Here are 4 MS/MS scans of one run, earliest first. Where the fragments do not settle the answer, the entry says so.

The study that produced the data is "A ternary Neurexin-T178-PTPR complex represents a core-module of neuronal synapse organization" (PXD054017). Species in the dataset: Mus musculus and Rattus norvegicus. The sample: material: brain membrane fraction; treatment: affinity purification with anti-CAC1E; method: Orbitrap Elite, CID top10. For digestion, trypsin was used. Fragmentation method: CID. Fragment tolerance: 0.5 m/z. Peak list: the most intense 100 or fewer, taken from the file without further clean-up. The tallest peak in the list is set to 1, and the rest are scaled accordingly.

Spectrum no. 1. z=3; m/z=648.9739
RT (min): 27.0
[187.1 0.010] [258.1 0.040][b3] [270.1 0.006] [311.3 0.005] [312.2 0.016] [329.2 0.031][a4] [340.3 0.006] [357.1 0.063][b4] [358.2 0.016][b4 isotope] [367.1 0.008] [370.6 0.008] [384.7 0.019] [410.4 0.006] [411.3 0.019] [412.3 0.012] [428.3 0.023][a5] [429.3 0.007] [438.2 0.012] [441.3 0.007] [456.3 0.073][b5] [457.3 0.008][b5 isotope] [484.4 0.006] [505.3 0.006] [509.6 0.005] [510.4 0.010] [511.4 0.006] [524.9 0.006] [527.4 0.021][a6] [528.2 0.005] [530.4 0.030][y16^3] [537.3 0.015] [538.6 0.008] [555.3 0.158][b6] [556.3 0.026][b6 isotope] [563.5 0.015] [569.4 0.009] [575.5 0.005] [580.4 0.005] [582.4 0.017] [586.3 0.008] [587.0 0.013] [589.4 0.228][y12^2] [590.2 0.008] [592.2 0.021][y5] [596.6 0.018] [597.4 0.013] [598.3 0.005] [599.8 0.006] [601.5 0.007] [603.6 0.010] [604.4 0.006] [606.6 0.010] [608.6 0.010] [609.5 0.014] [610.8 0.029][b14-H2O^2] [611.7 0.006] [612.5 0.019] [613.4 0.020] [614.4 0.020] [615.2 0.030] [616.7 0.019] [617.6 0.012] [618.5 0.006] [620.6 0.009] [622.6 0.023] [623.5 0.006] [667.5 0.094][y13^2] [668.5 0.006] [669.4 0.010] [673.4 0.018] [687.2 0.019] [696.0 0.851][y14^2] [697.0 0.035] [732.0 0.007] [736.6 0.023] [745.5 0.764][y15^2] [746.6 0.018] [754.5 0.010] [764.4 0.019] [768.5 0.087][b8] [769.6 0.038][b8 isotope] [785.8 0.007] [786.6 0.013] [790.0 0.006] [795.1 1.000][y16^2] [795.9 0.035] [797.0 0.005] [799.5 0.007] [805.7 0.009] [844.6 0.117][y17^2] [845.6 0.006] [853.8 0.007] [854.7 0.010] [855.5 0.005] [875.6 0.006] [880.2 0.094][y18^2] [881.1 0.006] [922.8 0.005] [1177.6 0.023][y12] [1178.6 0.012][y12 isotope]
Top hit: GEAVVVGRPGSGDGDSDQSR (prob. 0.90)
Monoisotopic mass: 1943.8933 Da
Share of listed intensity explained: 82%
Stretches of unproven order: G1-E2, P9-D15, S16-R20

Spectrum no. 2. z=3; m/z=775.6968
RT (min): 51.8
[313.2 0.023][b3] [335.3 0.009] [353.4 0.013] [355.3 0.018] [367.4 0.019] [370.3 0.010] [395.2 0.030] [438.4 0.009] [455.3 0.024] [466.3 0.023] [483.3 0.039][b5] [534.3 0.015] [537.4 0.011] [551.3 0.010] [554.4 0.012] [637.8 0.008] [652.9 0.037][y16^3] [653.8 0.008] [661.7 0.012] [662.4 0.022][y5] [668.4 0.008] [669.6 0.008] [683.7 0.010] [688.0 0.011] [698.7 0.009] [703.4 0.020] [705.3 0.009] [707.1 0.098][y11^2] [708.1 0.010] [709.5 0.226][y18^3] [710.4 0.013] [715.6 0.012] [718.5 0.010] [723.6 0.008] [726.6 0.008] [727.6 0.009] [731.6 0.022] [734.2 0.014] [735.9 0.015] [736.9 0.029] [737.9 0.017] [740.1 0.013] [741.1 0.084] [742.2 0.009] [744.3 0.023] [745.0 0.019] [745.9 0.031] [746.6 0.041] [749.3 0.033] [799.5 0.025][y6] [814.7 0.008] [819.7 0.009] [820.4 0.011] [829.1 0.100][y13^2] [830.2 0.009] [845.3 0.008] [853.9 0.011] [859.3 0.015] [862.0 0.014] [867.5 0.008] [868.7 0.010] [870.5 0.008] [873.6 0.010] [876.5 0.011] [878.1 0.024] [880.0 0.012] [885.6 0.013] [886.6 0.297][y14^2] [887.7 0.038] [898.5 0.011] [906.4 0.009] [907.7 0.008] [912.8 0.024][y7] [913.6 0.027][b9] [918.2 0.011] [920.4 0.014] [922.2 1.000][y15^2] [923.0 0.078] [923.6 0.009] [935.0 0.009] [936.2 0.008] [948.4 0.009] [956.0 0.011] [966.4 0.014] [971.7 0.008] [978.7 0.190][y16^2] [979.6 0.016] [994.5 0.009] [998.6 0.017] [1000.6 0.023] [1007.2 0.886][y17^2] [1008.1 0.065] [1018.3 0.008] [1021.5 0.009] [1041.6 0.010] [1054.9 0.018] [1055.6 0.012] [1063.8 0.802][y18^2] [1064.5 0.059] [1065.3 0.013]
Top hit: AQLGIADEN[Deamidated]GWQEIHQAC[Carbamidomethyl]QR (prob. 0.90); else AQLGIADENGWQ[Deamidated]EIHQAC[Carbamidomethyl]QR (prob. 0.05)
Monoisotopic mass: 2324.0604 Da
Share of listed intensity explained: 73%
Stretches of unproven order: A1-Q2, E8-N9, G10-E13, Q16-R20

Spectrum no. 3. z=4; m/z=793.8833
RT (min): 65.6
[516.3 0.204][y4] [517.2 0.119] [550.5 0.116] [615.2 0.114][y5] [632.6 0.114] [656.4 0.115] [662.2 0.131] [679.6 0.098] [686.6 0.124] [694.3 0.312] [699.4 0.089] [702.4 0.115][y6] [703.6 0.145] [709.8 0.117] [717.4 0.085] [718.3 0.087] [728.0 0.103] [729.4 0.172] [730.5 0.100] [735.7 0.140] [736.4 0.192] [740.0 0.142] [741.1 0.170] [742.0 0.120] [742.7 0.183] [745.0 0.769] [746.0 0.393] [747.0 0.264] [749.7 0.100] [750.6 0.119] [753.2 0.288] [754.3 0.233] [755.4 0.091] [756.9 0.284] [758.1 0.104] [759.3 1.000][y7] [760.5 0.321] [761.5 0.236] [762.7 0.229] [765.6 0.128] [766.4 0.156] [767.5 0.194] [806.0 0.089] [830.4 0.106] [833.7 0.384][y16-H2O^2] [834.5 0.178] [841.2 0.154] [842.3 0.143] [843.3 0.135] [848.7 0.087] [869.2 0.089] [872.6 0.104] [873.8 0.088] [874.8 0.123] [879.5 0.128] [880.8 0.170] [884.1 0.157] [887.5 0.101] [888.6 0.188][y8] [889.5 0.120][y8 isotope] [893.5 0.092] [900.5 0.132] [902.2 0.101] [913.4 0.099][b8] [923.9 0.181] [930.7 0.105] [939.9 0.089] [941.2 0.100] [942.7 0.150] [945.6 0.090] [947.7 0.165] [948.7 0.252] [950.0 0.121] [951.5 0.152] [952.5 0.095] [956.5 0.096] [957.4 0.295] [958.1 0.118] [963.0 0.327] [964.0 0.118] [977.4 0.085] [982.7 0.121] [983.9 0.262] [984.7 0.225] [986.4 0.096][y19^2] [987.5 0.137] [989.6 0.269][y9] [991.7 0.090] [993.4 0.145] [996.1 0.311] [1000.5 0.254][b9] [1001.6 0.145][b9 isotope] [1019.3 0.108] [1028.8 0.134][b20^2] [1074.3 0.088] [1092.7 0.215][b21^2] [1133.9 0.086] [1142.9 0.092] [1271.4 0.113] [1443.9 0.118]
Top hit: GLDPN[Deamidated]YHDSDSGETPLTLAAQTEGSVEVIR (prob. 0.40); else GLDPNYHDSDSGETPLTLAAQ[Deamidated]TEGSVEVIR (prob. 0.15); else another sequence or form (prob. 0.45)

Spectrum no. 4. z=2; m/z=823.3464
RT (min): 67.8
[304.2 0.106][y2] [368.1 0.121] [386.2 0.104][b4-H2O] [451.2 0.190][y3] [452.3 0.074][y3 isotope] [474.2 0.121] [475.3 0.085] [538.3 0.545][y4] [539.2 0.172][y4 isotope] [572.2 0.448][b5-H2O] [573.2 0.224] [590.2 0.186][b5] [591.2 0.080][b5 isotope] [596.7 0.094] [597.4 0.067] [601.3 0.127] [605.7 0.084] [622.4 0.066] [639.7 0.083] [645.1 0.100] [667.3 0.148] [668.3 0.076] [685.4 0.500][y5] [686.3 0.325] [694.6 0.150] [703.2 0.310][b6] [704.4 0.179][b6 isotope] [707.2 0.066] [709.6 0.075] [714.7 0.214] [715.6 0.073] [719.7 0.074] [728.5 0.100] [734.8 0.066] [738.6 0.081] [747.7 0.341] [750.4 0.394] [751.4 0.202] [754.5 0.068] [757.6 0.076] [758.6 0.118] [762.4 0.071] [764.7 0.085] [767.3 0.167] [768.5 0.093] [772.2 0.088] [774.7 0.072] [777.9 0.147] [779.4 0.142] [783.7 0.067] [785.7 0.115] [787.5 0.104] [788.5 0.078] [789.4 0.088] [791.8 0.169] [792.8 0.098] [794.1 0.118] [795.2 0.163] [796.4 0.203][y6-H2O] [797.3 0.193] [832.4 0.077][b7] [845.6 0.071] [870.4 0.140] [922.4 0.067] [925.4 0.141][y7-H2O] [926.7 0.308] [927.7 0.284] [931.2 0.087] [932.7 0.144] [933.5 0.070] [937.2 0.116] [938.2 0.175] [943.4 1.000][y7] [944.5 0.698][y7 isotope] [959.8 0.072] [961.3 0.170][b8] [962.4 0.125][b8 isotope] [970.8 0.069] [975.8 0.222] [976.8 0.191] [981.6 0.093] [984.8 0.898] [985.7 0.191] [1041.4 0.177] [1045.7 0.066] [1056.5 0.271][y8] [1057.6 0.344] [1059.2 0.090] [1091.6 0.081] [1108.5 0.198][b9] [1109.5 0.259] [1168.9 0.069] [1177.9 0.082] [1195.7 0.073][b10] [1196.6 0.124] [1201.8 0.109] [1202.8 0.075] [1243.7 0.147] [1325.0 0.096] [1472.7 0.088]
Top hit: [Formyl]-SNSSWLEEFSM[Oxidation]ER (prob. 0.75); else SNSS[Formyl]WLEEFSM[Oxidation]ER (prob. 0.05); else another sequence or form (prob. 0.20)